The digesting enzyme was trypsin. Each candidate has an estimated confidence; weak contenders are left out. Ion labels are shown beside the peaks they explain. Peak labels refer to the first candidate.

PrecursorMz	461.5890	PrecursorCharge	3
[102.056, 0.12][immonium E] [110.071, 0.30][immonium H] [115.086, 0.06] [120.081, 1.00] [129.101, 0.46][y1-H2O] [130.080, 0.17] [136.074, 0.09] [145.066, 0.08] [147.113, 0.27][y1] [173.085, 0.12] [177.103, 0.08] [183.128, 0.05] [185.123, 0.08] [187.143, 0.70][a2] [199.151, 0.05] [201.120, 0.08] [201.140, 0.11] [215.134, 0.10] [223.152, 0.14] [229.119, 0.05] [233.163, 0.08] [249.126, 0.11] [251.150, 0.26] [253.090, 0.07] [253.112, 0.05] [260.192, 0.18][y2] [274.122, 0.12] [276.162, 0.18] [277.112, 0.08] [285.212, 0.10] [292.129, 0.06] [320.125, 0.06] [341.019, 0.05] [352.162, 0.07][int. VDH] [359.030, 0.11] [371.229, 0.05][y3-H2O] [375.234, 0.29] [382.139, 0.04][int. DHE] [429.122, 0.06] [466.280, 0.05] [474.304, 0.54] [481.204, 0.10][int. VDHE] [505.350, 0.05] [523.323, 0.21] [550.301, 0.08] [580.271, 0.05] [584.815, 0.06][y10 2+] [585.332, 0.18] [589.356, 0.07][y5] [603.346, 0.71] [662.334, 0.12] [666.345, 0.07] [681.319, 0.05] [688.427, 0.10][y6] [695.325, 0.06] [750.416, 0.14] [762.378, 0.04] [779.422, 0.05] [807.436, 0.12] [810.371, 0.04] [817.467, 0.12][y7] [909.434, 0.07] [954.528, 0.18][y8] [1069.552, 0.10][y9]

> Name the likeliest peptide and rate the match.
TLVDHEVTVELK
Match confidence: 99%
Alternative assignments: none found